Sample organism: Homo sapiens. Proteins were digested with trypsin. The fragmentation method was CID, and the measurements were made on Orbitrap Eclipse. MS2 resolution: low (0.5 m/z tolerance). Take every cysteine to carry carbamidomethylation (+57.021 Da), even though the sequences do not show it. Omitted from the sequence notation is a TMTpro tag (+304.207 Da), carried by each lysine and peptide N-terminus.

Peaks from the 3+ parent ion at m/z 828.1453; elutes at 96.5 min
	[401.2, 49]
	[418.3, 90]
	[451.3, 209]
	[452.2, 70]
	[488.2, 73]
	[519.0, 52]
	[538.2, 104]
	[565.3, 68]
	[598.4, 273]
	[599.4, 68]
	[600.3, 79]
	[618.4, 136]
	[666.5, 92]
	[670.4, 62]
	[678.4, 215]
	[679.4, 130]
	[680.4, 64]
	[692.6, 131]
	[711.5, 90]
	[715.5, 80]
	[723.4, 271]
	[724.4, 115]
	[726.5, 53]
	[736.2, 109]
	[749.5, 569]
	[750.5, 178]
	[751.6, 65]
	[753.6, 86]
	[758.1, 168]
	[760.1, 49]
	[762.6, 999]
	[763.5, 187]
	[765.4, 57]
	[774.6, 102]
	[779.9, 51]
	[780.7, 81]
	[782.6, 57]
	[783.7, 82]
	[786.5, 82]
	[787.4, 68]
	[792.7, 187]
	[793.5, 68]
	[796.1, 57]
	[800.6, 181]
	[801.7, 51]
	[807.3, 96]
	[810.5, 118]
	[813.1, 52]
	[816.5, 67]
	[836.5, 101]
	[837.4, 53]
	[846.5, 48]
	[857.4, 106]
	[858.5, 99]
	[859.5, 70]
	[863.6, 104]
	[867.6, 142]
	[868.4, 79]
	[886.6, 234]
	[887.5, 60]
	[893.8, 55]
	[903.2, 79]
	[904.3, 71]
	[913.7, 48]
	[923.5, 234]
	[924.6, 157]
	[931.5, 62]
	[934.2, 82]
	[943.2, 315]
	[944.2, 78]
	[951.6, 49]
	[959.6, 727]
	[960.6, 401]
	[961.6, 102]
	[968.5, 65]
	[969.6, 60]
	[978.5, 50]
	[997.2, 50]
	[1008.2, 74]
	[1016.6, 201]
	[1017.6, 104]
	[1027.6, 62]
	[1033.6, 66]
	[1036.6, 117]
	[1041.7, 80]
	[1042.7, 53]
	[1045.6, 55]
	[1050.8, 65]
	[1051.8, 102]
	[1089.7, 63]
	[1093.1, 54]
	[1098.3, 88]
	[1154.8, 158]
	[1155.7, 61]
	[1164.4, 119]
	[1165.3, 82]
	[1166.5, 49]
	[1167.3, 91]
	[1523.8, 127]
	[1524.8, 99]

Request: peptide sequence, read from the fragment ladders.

Precursor (3+) at m/z 828.1453: neutral mass 2481.414 Da.

Here is the y series, read from the C-terminus and starting from water plus a proton (19.018):
y(n) 401.2: +382.2 = an unresolved gap
y(n) 538.2: +137.0 = H
y(n) 666.5: +128.3 = Q
y(n) 723.4: +56.9 = G
y(n) 836.5: +113.1 = L/I
y(n) 923.5: +87.0 = S
y(n) 1036.6: +113.1 = L/I
y(n) 1523.8: +487.2 = an unresolved gap
Mass difference, last y ion to MH+: 958.6 = an unresolved gap

From the N-terminus, the b series, with one proton (1.007) as its origin:
b1 418.3: +417.3 = L/I with the terminal +304.21
b2 565.3: +147.0 = F
b3 678.4: +113.1 = L/I
b4 749.5: +71.1 = A
b5 846.5: +97.0 = P

Between the cleavages of b 846.5 and y 1523.8, by the precursor mass: 113.1 = L/I

So far the sequence reads LFLAPL[487.2]LSLGQH[382.2], with masses in place of the unread parts. I and L are not distinguished.

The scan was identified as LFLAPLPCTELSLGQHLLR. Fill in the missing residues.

- PC(+57.02)TE: calculated 487.174, observed 487.2
- LLR: calculated 382.269, observed 382.2
The whole peptide comes to 2481.410 Da, against 2481.414 measured.

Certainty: almost certain
Peaks accounted for: {"401.2": "y3", "418.3": "b1", "519.0": "y9(2+)", "538.2": "y4", "565.3": "b2", "666.5": "y5", "678.4": "b3", "723.4": "y6", "724.4": "y6 isotope", "749.5": "b4", "750.5": "b4 isotope", "762.6": "y13(2+)", "780.7": "b11(2+)", "836.5": "y7", "837.4": "y7 isotope", "846.5": "b5", "867.6": "y15(2+)", "903.2": "y16(2+)", "923.5": "y8", "924.6": "y8 isotope", "959.6": "b6 or y17(2+)", "1036.6": "y9", "1041.7": "b16(2+)", "1098.3": "b17(2+)", "1154.8": "b18(2+)", "1523.8": "y13", "1524.8": "y13 isotope"}